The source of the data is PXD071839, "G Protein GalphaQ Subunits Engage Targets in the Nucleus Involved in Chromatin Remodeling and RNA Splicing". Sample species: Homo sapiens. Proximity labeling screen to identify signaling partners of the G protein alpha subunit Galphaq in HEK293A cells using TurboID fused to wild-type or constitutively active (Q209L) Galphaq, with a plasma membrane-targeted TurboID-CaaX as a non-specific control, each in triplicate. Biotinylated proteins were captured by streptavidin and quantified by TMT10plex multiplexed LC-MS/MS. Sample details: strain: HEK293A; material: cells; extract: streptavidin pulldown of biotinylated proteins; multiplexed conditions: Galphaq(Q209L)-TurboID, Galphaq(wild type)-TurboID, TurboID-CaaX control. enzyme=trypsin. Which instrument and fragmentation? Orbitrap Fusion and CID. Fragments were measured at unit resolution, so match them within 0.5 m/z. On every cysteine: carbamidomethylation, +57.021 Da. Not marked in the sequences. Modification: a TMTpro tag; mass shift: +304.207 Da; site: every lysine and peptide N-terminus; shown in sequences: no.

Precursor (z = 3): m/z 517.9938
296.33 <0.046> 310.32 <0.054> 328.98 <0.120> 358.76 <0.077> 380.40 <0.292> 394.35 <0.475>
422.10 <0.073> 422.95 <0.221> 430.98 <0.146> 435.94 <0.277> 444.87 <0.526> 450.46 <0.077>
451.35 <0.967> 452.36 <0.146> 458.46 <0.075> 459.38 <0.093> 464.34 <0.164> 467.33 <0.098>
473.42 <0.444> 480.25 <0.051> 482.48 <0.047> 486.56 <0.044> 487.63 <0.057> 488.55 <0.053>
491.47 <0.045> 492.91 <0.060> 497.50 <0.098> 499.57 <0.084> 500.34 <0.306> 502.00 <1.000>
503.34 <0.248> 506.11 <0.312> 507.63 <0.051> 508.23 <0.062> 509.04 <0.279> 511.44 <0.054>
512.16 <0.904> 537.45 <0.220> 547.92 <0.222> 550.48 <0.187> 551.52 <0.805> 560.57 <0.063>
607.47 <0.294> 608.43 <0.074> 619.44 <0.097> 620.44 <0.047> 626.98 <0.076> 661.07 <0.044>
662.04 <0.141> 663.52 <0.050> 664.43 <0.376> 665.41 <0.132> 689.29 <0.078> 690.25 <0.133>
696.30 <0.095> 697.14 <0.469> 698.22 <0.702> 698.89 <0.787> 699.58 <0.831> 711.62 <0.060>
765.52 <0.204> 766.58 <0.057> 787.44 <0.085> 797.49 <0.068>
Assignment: RASSARAPK
Confidence: low
Other candidates: ISLAPTDVK, very low
Different peptides fit this precursor.
Neutral mass: 1550.960 Da
Peak identities (top candidate): 451.35: y_1 | 452.36: y_1 isotope | 467.33: y_6 2+ or b_6 2+ | 512.16: p-H2O 3+ | 551.52: b_8 2+ | 619.44: y_3 or b_3